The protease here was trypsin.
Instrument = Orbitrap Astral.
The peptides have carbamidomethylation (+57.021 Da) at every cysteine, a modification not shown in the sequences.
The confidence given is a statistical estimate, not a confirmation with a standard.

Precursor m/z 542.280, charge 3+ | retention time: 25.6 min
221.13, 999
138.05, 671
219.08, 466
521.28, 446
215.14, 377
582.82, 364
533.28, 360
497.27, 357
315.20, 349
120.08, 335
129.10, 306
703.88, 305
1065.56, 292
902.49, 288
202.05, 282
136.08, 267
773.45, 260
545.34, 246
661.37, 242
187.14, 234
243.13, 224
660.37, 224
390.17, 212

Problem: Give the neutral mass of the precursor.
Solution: 1623.818 Da, calculated as (m/z − 1.00728) × 3.

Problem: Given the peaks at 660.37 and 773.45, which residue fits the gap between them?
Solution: The spacing of 113.08 matches leucine or isoleucine (L/I), whose residue mass is 113.08.

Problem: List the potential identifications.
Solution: AM(ox)EIVYELDELKR (confident, 99%)

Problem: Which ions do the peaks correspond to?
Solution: 136.08 (imm(Y)) | 219.08 (b2) | 390.17 (M(ox)EI internal) | 533.28 (y8 2+) | 545.34 (y4) | 582.82 (y9 2+) | 660.37 (y5) | 703.88 (y11 2+) | 773.45 (y6) | 902.49 (y7) | 1065.56 (y8)

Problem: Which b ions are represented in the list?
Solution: b2.

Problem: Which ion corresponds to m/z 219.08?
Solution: m/z: 219.08 | Ion: b2 | Description: the first 2 residues (AM), charge 1+